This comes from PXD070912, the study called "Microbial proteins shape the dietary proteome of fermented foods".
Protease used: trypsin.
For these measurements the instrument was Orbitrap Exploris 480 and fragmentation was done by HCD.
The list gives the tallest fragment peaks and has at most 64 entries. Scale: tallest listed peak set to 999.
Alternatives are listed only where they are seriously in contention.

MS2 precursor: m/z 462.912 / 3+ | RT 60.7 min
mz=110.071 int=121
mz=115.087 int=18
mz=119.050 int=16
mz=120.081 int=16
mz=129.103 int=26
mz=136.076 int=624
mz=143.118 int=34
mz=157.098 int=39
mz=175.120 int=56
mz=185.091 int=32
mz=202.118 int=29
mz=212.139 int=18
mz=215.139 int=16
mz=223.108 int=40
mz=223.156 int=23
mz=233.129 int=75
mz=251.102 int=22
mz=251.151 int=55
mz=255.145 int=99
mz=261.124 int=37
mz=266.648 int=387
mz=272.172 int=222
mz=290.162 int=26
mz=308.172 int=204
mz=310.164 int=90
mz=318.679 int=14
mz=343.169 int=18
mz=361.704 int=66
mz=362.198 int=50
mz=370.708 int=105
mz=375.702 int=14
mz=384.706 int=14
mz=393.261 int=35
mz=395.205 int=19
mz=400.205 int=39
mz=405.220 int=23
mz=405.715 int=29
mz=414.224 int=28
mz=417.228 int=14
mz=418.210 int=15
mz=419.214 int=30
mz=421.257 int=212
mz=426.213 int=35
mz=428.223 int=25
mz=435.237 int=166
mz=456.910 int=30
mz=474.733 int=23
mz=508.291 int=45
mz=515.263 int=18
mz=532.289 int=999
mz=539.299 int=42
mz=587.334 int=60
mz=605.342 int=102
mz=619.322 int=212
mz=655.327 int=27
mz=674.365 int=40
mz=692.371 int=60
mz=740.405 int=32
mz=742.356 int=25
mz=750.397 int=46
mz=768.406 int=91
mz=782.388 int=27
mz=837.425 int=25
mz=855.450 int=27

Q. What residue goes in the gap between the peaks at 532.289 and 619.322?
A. The gap is 87.033, which matches serine (S), residue mass 87.032.

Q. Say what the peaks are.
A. y4 = 532.289 | imm Y = 136.076 | y4^2+ = 266.648 | y2 = 272.172 | b4 = 421.257 | y5 = 619.322 | b3 = 308.172 | y3 = 435.237 | imm H = 110.071 | b6 = 605.342 | y2-NH3 = 255.145 | b7 = 768.406 | y5^2+ = 310.164 | int PY-CO = 233.129 | b6-H2O = 587.334 | y1 = 175.120 | int LH = 251.151 | b7-H2O = 750.397 | int SY-CO = 223.108 | int PS-CO = 157.098 | int PY = 261.124 | a4 = 393.261 | a2 = 143.118 | int PS = 185.091 | precursor-H2O^3+ = 456.910 | b8-H2O^2+ = 419.214 | y6 = 782.388 | b3-H2O = 290.162 | b8^2+ = 428.223 | b8-H2O = 837.425 | int LH-CO = 223.156 | y8-H2O^2+ = 474.733 | int SY = 251.102 | y4-NH3 = 515.263 | y3-NH3 = 418.210 | b7^2+ = 384.706 | b7-H2O^2+ = 375.702 | y3-H2O = 417.228

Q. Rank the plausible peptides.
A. GLHLPSYSPYPR (prob. 0.99)

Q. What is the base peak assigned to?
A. The signal at m/z 532.289 is annotated y4: the last 4 residues (PYPR), charge 1+.

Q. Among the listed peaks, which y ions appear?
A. y1, y2, y3, y4, y5 and y6.

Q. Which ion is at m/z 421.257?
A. Ion: b4. m/z: 421.257. Corresponds to the first 4 residues (GLHL), charge 1+.

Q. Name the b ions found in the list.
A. b3, b4, b6, b7 and b8.